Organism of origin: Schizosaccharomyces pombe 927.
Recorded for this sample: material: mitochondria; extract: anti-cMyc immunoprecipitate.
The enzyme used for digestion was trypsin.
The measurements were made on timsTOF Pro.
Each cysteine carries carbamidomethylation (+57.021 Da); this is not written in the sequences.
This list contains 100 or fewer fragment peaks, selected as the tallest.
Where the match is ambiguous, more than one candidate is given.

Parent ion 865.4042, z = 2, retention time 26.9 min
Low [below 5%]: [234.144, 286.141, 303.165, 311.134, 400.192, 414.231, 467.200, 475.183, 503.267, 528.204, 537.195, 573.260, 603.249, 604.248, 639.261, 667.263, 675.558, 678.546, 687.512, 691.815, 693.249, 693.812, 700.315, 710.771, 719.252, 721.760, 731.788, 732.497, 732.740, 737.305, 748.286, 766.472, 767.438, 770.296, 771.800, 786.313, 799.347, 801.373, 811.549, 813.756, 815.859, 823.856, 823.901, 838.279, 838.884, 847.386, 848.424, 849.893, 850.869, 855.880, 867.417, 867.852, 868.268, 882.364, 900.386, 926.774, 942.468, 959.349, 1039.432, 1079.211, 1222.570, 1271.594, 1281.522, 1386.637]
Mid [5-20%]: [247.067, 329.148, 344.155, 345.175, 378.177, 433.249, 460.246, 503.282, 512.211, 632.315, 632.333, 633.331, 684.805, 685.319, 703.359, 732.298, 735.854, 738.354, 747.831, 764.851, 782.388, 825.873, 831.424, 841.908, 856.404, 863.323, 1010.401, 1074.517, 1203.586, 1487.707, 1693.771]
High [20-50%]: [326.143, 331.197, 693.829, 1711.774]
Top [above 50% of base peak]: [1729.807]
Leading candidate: QNTPSQNEQAEATPSK
Estimated probability: 0.99
Also possible: none close
Modified residues: none
Chemical formula: C69H112N22O30
Monoisotopic mass: 1728.7915 Da
Precursor error: +1.4 ppm
Bond coverage: 10 of 15
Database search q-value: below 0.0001
Protein: OPA3-like protein (SPBC1703.11, Q9P7W0)
Protein positions: 178-193
Species: Schizosaccharomyces pombe
Order taken from the database: P4-Q6, N7-E8, A12-T13, S15-K16
Peak assignments:
234.144  y2
286.141  internal-TPS
311.134  internal-EQA-H2O
326.143  b3-H2O
329.148  internal-EQA
331.197  y3
344.155  b3
414.231  y4-H2O
503.282  y5
632.333  y6
639.261  b6-NH3
685.319  y13-NH3^2
693.829  y13^2
703.359  y7
801.373  y15^2
831.424  y8
856.404  precursor-H2O^2
882.364  b8-NH3
942.468  y9-H2O
1010.401  b9-NH3
1074.517  y10
1271.594  y12-H2O
1281.522  b12-NH3
1386.637  y13
1487.707  y14
1729.807  precursor